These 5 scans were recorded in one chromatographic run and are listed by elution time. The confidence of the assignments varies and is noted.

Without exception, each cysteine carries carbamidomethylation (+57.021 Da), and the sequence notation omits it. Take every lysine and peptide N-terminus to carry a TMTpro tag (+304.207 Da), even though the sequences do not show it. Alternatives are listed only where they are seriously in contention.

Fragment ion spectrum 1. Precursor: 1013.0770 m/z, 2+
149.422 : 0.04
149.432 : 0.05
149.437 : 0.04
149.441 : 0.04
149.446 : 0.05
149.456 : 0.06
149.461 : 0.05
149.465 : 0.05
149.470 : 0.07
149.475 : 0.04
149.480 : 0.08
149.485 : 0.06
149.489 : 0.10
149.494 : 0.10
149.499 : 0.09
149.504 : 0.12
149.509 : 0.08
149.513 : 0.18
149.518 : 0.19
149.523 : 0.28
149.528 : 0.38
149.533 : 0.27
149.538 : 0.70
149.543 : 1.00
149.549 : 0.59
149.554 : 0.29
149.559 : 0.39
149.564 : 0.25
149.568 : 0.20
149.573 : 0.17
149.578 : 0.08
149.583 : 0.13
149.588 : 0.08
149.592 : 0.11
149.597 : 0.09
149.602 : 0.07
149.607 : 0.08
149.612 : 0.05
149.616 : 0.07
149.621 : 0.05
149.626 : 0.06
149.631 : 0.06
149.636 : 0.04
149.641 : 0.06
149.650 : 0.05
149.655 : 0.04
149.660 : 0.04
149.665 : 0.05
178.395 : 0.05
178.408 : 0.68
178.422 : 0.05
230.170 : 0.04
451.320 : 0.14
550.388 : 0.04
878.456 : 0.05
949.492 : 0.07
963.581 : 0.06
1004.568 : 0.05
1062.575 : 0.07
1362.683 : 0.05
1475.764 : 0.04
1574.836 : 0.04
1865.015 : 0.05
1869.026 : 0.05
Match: TESGAQALGNELVK
Probability: 90%
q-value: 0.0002
Assignments:
149.422 : 0.04 (unknown)
149.432 : 0.05 (unknown)
149.437 : 0.04 (unknown)
149.441 : 0.04 (unknown)
149.446 : 0.05 (unknown)
149.456 : 0.06 (unknown)
149.461 : 0.05 (unknown)
149.465 : 0.05 (unknown)
149.470 : 0.07 (unknown)
149.475 : 0.04 (unknown)
149.480 : 0.08 (unknown)
149.485 : 0.06 (unknown)
149.489 : 0.10 (unknown)
149.494 : 0.10 (unknown)
149.499 : 0.09 (unknown)
149.504 : 0.12 (unknown)
149.509 : 0.08 (unknown)
149.513 : 0.18 (unknown)
149.518 : 0.19 (unknown)
149.523 : 0.28 (unknown)
149.528 : 0.38 (unknown)
149.533 : 0.27 (unknown)
149.538 : 0.70 (unknown)
149.543 : 1.00 (unknown)
149.549 : 0.59 (unknown)
149.554 : 0.29 (unknown)
149.559 : 0.39 (unknown)
149.564 : 0.25 (unknown)
149.568 : 0.20 (unknown)
149.573 : 0.17 (unknown)
149.578 : 0.08 (unknown)
149.583 : 0.13 (unknown)
149.588 : 0.08 (unknown)
149.592 : 0.11 (unknown)
149.597 : 0.09 (unknown)
149.602 : 0.07 (unknown)
149.607 : 0.08 (unknown)
149.612 : 0.05 (unknown)
149.616 : 0.07 (unknown)
149.621 : 0.05 (unknown)
149.626 : 0.06 (unknown)
149.631 : 0.06 (unknown)
149.636 : 0.04 (unknown)
149.641 : 0.06 (unknown)
149.650 : 0.05 (unknown)
149.655 : 0.04 (unknown)
149.660 : 0.04 (unknown)
149.665 : 0.05 (unknown)
178.395 : 0.05 (unknown)
178.408 : 0.68 (unknown)
178.422 : 0.05 (unknown)
230.170 : 0.04 (unknown)
451.320 : 0.14 (y1)
550.388 : 0.04 (y2)
878.456 : 0.05 (b6)
949.492 : 0.07 (b7)
963.581 : 0.06 (y6)
1004.568 : 0.05 (precursor-NH3^2)
1062.575 : 0.07 (b8)
1362.683 : 0.05 (b11)
1475.764 : 0.04 (b12)
1574.836 : 0.04 (b13)
1865.015 : 0.05 (unknown)
1869.026 : 0.05 (unknown)

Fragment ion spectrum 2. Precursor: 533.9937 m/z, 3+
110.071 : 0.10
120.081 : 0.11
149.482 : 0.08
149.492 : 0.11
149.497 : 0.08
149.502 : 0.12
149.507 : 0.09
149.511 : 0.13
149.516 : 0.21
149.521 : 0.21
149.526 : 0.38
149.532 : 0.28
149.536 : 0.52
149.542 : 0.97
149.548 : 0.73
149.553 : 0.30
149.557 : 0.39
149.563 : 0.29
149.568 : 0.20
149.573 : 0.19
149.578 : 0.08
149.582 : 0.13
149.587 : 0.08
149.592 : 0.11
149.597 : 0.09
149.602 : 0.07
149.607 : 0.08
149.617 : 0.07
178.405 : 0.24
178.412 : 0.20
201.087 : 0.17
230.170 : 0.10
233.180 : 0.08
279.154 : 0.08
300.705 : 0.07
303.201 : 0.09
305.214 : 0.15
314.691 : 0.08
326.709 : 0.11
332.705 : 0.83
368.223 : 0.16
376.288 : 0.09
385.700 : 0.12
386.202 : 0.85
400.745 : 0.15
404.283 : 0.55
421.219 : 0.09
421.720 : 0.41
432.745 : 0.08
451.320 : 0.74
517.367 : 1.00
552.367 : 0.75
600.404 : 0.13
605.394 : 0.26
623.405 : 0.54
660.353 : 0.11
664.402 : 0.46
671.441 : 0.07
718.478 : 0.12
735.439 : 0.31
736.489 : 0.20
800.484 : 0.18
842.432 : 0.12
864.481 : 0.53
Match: VIM[Oxidation]AELATK
Probability: 99%
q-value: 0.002
Assignments:
110.071 : 0.10 (unknown)
120.081 : 0.11 (unknown)
149.482 : 0.08 (unknown)
149.492 : 0.11 (unknown)
149.497 : 0.08 (unknown)
149.502 : 0.12 (unknown)
149.507 : 0.09 (unknown)
149.511 : 0.13 (unknown)
149.516 : 0.21 (unknown)
149.521 : 0.21 (unknown)
149.526 : 0.38 (unknown)
149.532 : 0.28 (unknown)
149.536 : 0.52 (unknown)
149.542 : 0.97 (unknown)
149.548 : 0.73 (unknown)
149.553 : 0.30 (unknown)
149.557 : 0.39 (unknown)
149.563 : 0.29 (unknown)
149.568 : 0.20 (unknown)
149.573 : 0.19 (unknown)
149.578 : 0.08 (unknown)
149.582 : 0.13 (unknown)
149.587 : 0.08 (unknown)
149.592 : 0.11 (unknown)
149.597 : 0.09 (unknown)
149.602 : 0.07 (unknown)
149.607 : 0.08 (unknown)
149.617 : 0.07 (unknown)
178.405 : 0.24 (unknown)
178.412 : 0.20 (unknown)
201.087 : 0.17 (unknown)
230.170 : 0.10 (unknown)
233.180 : 0.08 (unknown)
279.154 : 0.08 (unknown)
300.705 : 0.07 (unknown)
303.201 : 0.09 (y3-H2O^2)
305.214 : 0.15 (whole tag)
314.691 : 0.08 (unknown)
326.709 : 0.11 (unknown)
332.705 : 0.83 (unknown)
368.223 : 0.16 (unknown)
376.288 : 0.09 (a1)
385.700 : 0.12 (unknown)
386.202 : 0.85 (unknown)
400.745 : 0.15 (unknown)
404.283 : 0.55 (b1)
421.219 : 0.09 (unknown)
421.720 : 0.41 (unknown)
432.745 : 0.08 (unknown)
451.320 : 0.74 (y1)
517.367 : 1.00 (b2)
552.367 : 0.75 (y2)
600.404 : 0.13 (b3-CH4SO)
605.394 : 0.26 (y3-H2O)
623.405 : 0.54 (y3)
660.353 : 0.11 (unknown)
664.402 : 0.46 (b3)
671.441 : 0.07 (b4-CH4SO)
718.478 : 0.12 (y4-H2O)
735.439 : 0.31 (b4)
736.489 : 0.20 (y4)
800.484 : 0.18 (precursor^2)
842.432 : 0.12 (unknown)
864.481 : 0.53 (b5)

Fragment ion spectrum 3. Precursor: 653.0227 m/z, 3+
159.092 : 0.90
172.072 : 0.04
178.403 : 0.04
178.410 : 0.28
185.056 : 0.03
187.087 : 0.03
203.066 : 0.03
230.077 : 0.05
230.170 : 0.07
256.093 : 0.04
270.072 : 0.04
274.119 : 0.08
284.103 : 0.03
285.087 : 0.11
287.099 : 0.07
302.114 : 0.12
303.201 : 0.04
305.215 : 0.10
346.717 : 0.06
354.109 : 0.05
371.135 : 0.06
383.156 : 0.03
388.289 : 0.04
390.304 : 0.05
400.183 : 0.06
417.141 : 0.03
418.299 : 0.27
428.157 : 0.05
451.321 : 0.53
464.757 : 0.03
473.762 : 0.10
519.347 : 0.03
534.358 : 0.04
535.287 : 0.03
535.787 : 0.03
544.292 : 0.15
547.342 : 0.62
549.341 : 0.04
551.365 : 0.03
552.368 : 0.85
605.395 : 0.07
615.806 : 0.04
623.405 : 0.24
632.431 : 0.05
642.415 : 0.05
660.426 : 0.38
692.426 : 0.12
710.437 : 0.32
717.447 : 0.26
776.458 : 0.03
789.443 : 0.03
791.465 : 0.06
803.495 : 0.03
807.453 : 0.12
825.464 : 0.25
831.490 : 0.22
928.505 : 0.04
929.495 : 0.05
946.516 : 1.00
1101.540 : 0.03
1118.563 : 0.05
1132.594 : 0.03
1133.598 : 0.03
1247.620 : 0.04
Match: LELGNDWDSATK
Probability: 99%
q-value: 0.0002
Assignments:
159.092 : 0.90 (Imm-W)
172.072 : 0.04 (int GN)
178.403 : 0.04 (unknown)
178.410 : 0.28 (unknown)
185.056 : 0.03 (int DS-H2O)
187.087 : 0.03 (unknown)
203.066 : 0.03 (int DS)
230.077 : 0.05 (int ND)
230.170 : 0.07 (unknown)
256.093 : 0.04 (unknown)
270.072 : 0.04 (unknown)
274.119 : 0.08 (int DW-CO)
284.103 : 0.03 (unknown)
285.087 : 0.11 (unknown)
287.099 : 0.07 (int GND)
302.114 : 0.12 (int DW)
303.201 : 0.04 (y3-H2O^2)
305.215 : 0.10 (whole tag)
346.717 : 0.06 (y4-H2O^2)
354.109 : 0.05 (unknown)
371.135 : 0.06 (unknown)
383.156 : 0.03 (unknown)
388.289 : 0.04 (unknown)
390.304 : 0.05 (a1)
400.183 : 0.06 (int LGND)
417.141 : 0.03 (int DWD)
418.299 : 0.27 (b1)
428.157 : 0.05 (unknown)
451.321 : 0.53 (y1)
464.757 : 0.03 (unknown)
473.762 : 0.10 (unknown)
519.347 : 0.03 (a2)
534.358 : 0.04 (y2-H2O)
535.287 : 0.03 (unknown)
535.787 : 0.03 (unknown)
544.292 : 0.15 (unknown)
547.342 : 0.62 (b2)
549.341 : 0.04 (unknown)
551.365 : 0.03 (unknown)
552.368 : 0.85 (y2)
605.395 : 0.07 (y3-H2O)
615.806 : 0.04 (unknown)
623.405 : 0.24 (y3)
632.431 : 0.05 (a3)
642.415 : 0.05 (b3-H2O)
660.426 : 0.38 (b3)
692.426 : 0.12 (y4-H2O)
710.437 : 0.32 (y4)
717.447 : 0.26 (b4)
776.458 : 0.03 (unknown)
789.443 : 0.03 (unknown)
791.465 : 0.06 (unknown)
803.495 : 0.03 (a5)
807.453 : 0.12 (y5-H2O)
825.464 : 0.25 (y5)
831.490 : 0.22 (b5)
928.505 : 0.04 (b6-H2O)
929.495 : 0.05 (b6-NH3)
946.516 : 1.00 (b6)
1101.540 : 0.03 (unknown)
1118.563 : 0.05 (unknown)
1132.594 : 0.03 (b7)
1133.598 : 0.03 (b7 iso1)
1247.620 : 0.04 (b8)

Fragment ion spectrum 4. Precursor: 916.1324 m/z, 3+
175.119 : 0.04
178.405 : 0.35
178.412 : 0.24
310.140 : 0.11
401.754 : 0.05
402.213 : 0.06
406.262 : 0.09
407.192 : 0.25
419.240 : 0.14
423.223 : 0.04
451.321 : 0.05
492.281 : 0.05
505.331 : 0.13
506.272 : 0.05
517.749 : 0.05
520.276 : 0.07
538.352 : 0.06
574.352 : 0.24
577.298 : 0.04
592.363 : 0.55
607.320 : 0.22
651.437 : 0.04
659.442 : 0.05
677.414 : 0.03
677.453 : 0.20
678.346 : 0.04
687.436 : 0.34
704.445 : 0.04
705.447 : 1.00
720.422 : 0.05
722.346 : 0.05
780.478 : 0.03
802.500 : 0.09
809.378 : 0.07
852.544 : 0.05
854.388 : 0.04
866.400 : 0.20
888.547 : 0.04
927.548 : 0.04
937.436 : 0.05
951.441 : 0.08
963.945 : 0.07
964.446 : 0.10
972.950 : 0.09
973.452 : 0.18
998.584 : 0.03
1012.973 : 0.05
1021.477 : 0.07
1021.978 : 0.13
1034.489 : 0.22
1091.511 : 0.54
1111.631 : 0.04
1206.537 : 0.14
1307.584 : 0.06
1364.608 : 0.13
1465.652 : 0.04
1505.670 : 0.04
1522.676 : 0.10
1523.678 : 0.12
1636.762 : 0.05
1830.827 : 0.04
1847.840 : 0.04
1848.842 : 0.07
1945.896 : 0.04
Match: TVSLPPPDLGTGTDGPAGSDTSPFR
Probability: 99%
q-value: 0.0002
Assignments:
175.119 : 0.04 (y1)
178.405 : 0.35 (unknown)
178.412 : 0.24 (unknown)
310.140 : 0.11 (int PPD)
401.754 : 0.05 (unknown)
402.213 : 0.06 (y3-NH3)
406.262 : 0.09 (b1)
407.192 : 0.25 (int PPPD)
419.240 : 0.14 (y3)
423.223 : 0.04 (int PPDL)
451.321 : 0.05 (unknown)
492.281 : 0.05 (unknown)
505.331 : 0.13 (b2)
506.272 : 0.05 (y4)
517.749 : 0.05 (y10^2)
520.276 : 0.07 (int PPPDL)
538.352 : 0.06 (unknown)
574.352 : 0.24 (b3-H2O)
577.298 : 0.04 (int PPPDLG)
592.363 : 0.55 (b3)
607.320 : 0.22 (y5)
651.437 : 0.04 (unknown)
659.442 : 0.05 (unknown)
677.414 : 0.03 (unknown)
677.453 : 0.20 (a4)
678.346 : 0.04 (unknown)
687.436 : 0.34 (b4-H2O)
704.445 : 0.04 (unknown)
705.447 : 1.00 (b4)
720.422 : 0.05 (unknown)
722.346 : 0.05 (y6)
780.478 : 0.03 (unknown)
802.500 : 0.09 (b5)
809.378 : 0.07 (y7)
852.544 : 0.05 (unknown)
854.388 : 0.04 (unknown)
866.400 : 0.20 (y8)
888.547 : 0.04 (unknown)
927.548 : 0.04 (unknown)
937.436 : 0.05 (y9)
951.441 : 0.08 (unknown)
963.945 : 0.07 (y20-H2O^2)
964.446 : 0.10 (y20-NH3^2)
972.950 : 0.09 (y20^2)
973.452 : 0.18 (y20^2 iso1)
998.584 : 0.03 (unknown)
1012.973 : 0.05 (unknown)
1021.477 : 0.07 (y21^2)
1021.978 : 0.13 (y21^2 iso1)
1034.489 : 0.22 (y10)
1091.511 : 0.54 (y11)
1111.631 : 0.04 (b8)
1206.537 : 0.14 (y12)
1307.584 : 0.06 (y13)
1364.608 : 0.13 (y14)
1465.652 : 0.04 (y15)
1505.670 : 0.04 (unknown)
1522.676 : 0.10 (y16)
1523.678 : 0.12 (y16 iso1)
1636.762 : 0.05 (unknown)
1830.827 : 0.04 (y19-NH3)
1847.840 : 0.04 (y19)
1848.842 : 0.07 (y19 iso1)
1945.896 : 0.04 (unknown)

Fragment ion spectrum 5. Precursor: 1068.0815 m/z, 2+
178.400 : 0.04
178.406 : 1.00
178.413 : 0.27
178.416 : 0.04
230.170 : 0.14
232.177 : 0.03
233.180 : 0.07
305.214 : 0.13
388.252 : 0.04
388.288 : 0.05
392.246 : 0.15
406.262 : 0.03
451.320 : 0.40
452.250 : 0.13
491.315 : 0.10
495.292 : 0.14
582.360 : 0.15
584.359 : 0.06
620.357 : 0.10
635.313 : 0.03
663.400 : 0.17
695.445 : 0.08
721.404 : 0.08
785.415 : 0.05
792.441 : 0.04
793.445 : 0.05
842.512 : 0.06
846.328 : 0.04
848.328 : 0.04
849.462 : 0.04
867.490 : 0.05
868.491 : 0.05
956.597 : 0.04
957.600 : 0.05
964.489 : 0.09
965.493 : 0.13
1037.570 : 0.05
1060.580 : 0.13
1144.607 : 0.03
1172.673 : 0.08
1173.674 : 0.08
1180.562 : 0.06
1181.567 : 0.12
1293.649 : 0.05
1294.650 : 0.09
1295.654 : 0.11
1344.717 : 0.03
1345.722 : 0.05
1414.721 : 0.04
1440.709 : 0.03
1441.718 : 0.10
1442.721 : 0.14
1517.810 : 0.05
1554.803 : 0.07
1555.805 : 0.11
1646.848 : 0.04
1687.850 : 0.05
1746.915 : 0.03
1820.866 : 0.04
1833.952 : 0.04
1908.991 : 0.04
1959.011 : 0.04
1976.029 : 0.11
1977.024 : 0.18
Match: TVEEAADLSLGYMK
Probability: 60%
Other candidates: something unlisted (40%)
Assignments:
178.400 : 0.04 (unknown)
178.406 : 1.00 (unknown)
178.413 : 0.27 (unknown)
178.416 : 0.04 (unknown)
230.170 : 0.14 (unknown)
232.177 : 0.03 (unknown)
233.180 : 0.07 (unknown)
305.214 : 0.13 (whole tag)
388.252 : 0.04 (unknown)
388.288 : 0.05 (unknown)
392.246 : 0.15 (unknown)
406.262 : 0.03 (b1)
451.320 : 0.40 (y1)
452.250 : 0.13 (unknown)
491.315 : 0.10 (unknown)
495.292 : 0.14 (unknown)
582.360 : 0.15 (y2)
584.359 : 0.06 (unknown)
620.357 : 0.10 (unknown)
635.313 : 0.03 (unknown)
663.400 : 0.17 (unknown)
695.445 : 0.08 (unknown)
721.404 : 0.08 (unknown)
785.415 : 0.05 (y4-NH3)
792.441 : 0.04 (unknown)
793.445 : 0.05 (unknown)
842.512 : 0.06 (unknown)
846.328 : 0.04 (unknown)
848.328 : 0.04 (unknown)
849.462 : 0.04 (unknown)
867.490 : 0.05 (unknown)
868.491 : 0.05 (unknown)
956.597 : 0.04 (unknown)
957.600 : 0.05 (unknown)
964.489 : 0.09 (unknown)
965.493 : 0.13 (unknown)
1037.570 : 0.05 (unknown)
1060.580 : 0.13 (unknown)
1144.607 : 0.03 (unknown)
1172.673 : 0.08 (unknown)
1173.674 : 0.08 (unknown)
1180.562 : 0.06 (unknown)
1181.567 : 0.12 (unknown)
1293.649 : 0.05 (unknown)
1294.650 : 0.09 (unknown)
1295.654 : 0.11 (unknown)
1344.717 : 0.03 (unknown)
1345.722 : 0.05 (unknown)
1414.721 : 0.04 (unknown)
1440.709 : 0.03 (unknown)
1441.718 : 0.10 (unknown)
1442.721 : 0.14 (unknown)
1517.810 : 0.05 (unknown)
1554.803 : 0.07 (unknown)
1555.805 : 0.11 (unknown)
1646.848 : 0.04 (unknown)
1687.850 : 0.05 (unknown)
1746.915 : 0.03 (unknown)
1820.866 : 0.04 (unknown)
1833.952 : 0.04 (unknown)
1908.991 : 0.04 (unknown)
1959.011 : 0.04 (unknown)
1976.029 : 0.11 (unknown)
1977.024 : 0.18 (unknown)

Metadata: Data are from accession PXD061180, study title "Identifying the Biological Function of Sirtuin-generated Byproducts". Taxon: Homo sapiens. Conditions of this sample: strain: HCT116; material: cell lysate; extract: soluble fraction after 48-58 °C heat gradient; multiplexed treatments: water control, O-acetyl-ADP-ribose, ADP-ribose, nicotinamide, NAD, AMP (1 mM each). Proteolytic enzyme: trypsin. Note that the data were acquired on Orbitrap Fusion Lumos with HCD fragmentation.